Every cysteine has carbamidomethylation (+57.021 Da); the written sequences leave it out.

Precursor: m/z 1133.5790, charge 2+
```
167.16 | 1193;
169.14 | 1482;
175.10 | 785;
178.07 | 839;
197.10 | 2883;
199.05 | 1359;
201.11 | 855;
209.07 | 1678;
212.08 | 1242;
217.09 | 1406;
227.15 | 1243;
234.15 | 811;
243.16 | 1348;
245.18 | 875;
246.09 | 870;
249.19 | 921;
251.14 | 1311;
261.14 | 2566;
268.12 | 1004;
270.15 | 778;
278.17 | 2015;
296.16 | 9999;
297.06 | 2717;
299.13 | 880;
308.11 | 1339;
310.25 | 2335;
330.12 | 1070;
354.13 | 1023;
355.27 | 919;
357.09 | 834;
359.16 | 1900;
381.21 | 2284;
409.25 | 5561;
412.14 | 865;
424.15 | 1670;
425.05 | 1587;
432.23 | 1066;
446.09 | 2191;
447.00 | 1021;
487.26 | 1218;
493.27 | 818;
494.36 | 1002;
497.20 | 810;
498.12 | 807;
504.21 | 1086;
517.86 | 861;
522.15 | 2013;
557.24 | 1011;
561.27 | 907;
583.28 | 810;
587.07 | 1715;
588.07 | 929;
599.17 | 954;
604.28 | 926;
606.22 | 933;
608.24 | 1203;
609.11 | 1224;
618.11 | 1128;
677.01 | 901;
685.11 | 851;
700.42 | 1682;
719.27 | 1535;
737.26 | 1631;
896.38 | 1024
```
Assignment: TGHLLSQPFNSSTPVLYYNK [very strong, 99%]
Calculated mass: 2265.1430 Da; Mass error: +0.2 ppm; Explained intensity: 42%; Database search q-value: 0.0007; Precursor neutral mass: 2265.143 Da
Explained peaks: y2-H2O = 243.16 | y2 = 261.14 | a3 = 268.12 | b3-H2O = 278.17 | b3 = 296.16 | a4 = 381.21 | b4 = 409.25 | y3 = 424.15 | a5 = 494.36 | b5-H2O = 504.21 | b5 = 522.15 | y4 = 587.07 | b6 = 609.11 | y5 = 700.42 | b7-H2O = 719.27 | b7 = 737.26 | y7 = 896.38

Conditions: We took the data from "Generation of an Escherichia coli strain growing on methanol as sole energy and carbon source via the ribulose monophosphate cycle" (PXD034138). The sample material stems from Escherichia coli. The sample: material: cells. The digest was prepared with trypsin. Measured on Orbitrap Fusion Lumos. Fragment m/z values are accurate only to about 0.5.